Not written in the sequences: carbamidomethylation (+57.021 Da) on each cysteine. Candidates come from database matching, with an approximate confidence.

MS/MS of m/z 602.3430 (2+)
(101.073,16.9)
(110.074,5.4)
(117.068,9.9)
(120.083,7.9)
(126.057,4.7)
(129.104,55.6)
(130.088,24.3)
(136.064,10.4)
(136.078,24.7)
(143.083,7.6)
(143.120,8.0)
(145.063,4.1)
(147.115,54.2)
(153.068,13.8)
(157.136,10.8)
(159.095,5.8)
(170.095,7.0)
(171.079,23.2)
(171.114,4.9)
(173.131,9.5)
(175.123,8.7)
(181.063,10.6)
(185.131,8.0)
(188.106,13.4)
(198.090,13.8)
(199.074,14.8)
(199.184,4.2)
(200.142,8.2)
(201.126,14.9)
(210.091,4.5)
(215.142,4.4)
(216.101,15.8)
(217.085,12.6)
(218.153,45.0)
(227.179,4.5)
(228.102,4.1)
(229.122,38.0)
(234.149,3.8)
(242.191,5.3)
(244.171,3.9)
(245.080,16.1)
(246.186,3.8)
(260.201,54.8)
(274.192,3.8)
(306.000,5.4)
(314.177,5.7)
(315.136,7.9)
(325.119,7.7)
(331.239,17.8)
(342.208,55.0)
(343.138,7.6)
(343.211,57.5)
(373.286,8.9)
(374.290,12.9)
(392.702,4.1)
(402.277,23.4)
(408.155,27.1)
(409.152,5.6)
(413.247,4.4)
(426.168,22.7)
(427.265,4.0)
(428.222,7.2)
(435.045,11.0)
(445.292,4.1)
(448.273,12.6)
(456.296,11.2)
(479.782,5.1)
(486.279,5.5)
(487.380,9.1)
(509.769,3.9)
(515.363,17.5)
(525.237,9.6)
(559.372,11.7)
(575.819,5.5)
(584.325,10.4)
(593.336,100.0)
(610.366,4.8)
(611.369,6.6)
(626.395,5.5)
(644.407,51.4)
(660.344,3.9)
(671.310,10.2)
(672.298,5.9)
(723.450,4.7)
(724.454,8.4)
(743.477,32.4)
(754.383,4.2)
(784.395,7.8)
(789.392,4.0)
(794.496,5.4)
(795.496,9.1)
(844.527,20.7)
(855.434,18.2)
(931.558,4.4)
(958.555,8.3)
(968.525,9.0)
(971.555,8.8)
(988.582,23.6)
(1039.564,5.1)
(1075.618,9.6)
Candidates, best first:
- QSGSTVEIAIAK, very high, 99%
PTMs: none
Theoretical neutral mass: 1202.6507 Da
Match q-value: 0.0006
Peak assignments: y_1 +K 147.115 | y_2 +A 218.153 | y_3 +I 331.239 | y_4 +A 402.277 | y_5 +I 515.363 | y_6 +E 644.407 | y_7 +V 743.477 | y_8 +T 844.527 | y_9 +S 931.558 | y_10 +G 988.582 | y_11 +S 1075.618 | b_2 +QS 216.101 | y_1-18 129.104 | y_1-17 130.088 | y_2-18 200.142 | y_2-17 201.126 | y_6-18 626.395 | y_10-17 971.555 | y_10-17^2 486.279 | b_2-18 198.090 | b_2-17 199.074 | b_7-18 671.310 | b_7-17 672.298 | b_8-18 784.395 | b_9-18 855.434 | b_10-18 968.525 | b_11-18 1039.564 | a_1 101.073 | a_2 188.106 | prec-18^2 593.336 | int SG-28 117.068 | int SG 145.063 | int IA-28 157.136 | int IA 185.131 | int VE 229.122 | int EIA 314.177 | int VEI 342.208 | int VEIA 413.247 | int EIAI 427.265

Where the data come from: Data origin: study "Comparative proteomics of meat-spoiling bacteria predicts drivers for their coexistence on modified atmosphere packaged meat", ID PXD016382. Experimental condition: material: bacterial cells; medium: meat simulation medium; time: exponential growth phase. The protein sample was treated with trypsin for digestion. Which instrument and fragmentation? Q Exactive HF-X and HCD.